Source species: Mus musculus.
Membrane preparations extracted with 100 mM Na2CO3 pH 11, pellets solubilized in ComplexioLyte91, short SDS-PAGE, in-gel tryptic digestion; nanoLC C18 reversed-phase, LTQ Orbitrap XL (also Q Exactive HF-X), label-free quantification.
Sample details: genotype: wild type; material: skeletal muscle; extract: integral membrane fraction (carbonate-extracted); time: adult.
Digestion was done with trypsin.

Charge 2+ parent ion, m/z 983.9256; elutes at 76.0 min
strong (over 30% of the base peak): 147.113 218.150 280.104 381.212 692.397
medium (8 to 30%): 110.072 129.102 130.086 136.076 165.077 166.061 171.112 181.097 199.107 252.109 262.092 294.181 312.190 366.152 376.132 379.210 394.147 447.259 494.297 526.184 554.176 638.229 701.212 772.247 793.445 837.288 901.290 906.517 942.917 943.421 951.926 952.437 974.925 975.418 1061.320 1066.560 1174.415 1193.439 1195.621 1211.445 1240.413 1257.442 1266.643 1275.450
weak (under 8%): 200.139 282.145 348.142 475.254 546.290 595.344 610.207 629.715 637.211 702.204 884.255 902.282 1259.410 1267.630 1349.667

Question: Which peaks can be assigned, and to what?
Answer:
Imm-H	110.072
y(1)-H2O	129.102
y(1)-NH3	130.086
Imm-Y	136.076
y(1)	147.113
b(1)	166.061
internal TP-CO	171.112
internal TP-H2O	181.097
internal TP	199.107
y(2)-H2O	200.139
y(2)	218.150
a(2)	252.109
b(2)-H2O	262.092
b(2)	280.104
internal LTP-H2O	294.181
internal LTP	312.190
a(3)	366.152
b(3)-H2O	376.132
y(3)	381.212
b(3)	394.147
internal PTIY	475.254
y(4)	494.297
a(4)	526.184
internal PTIYA	546.290
b(4)	554.176
y(5)	595.344
b(10)-NH3++	629.715
b(5)-CH4SO	637.211
b(10)++	638.229
y(6)	692.397
b(5)	701.212
b(6)	772.247
y(7)	793.445
b(7)-CH4SO	837.288
b(7)	901.290
precursor-CH4SO++	951.926
precursor-H2O++	974.925
precursor-NH3++	975.418
b(8)	1061.320
y(9)	1066.560
b(9)	1174.415
b(10)-H2O	1257.442
y(11)	1266.643
b(10)	1275.450
y(12)-CH4SO	1349.667

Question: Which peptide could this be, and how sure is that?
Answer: (fo)-HNNC(cam)M(ox)AEC(cam)LTPTIYAK (strong, 85%)

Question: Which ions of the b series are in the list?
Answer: b1, b2, b3, b4, b5, b6, b7, b8, b9 and b10.

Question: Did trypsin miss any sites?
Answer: None present.

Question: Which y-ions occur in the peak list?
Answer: y1, y2, y3, y4, y5, y6, y7, y9 and y11.